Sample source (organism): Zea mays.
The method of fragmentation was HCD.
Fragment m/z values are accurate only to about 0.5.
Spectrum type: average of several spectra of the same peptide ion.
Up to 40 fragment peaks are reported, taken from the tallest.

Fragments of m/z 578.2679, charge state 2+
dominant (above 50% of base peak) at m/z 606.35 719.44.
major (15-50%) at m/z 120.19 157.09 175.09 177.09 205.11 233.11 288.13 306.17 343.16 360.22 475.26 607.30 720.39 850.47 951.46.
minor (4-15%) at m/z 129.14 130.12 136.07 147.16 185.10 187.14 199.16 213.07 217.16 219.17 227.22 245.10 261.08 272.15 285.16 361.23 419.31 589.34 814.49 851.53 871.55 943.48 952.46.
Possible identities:
1) GFTMLMDANR, 0.99
Mods: none | Elemental formula: C48H78N14O15S2 | Matched intensity: 80%
Fragment assignments: 719.44 y6, 606.35 y5, 360.22 y3, 177.09 a2, 850.47 y7, 205.11 b2, 306.17 b3, 475.26 y4, 288.13 b3-H2O, 120.19 imm(F), 951.46 y8, 343.16 y3-NH3, 720.39 y6 iso1, 157.09 y1-H2O, 607.30 y5 iso1, 175.09 y1, 851.53 y7 iso1, 187.14 b2-H2O, 361.23 y3 iso1, 272.15 y2-NH3, 419.31 b4-H2O, 952.46 y8 iso1, 589.34 y5-NH3